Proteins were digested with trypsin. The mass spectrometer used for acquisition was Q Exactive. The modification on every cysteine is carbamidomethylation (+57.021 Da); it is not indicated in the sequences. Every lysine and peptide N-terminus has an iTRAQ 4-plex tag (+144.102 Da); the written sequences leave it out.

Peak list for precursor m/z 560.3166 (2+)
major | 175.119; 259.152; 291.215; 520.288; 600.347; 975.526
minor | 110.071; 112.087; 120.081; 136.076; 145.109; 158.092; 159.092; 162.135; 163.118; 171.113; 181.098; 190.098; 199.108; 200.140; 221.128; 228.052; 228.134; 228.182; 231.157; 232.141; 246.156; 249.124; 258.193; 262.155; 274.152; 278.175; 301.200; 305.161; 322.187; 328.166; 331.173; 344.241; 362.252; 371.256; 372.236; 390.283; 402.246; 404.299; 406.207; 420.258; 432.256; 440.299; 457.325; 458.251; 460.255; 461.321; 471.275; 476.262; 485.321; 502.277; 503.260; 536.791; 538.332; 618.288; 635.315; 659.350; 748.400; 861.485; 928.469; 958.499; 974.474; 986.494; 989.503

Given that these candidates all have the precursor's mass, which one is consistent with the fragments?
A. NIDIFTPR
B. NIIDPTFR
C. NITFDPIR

B

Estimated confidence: confident
Labelled peaks:
112.087 R-17 immonium
120.081 F immonium
145.109 tag ion
158.092 y(1)-17
171.113 PT-28 internal
175.119 y(1)
181.098 PT-18 internal
199.108 PT internal
221.128 TF-28 internal
231.157 a(1)
249.124 TF internal
259.152 b(1)
305.161 y(2)-17
322.187 y(2)
344.241 a(2)
372.236 b(2)
406.207 y(3)-17
457.325 a(3)
485.321 b(3)
502.277 y(4)-18
503.260 y(4)-17
520.288 y(4)
600.347 b(4)
618.288 y(5)-17
635.315 y(5)
748.400 y(6)
861.485 y(7)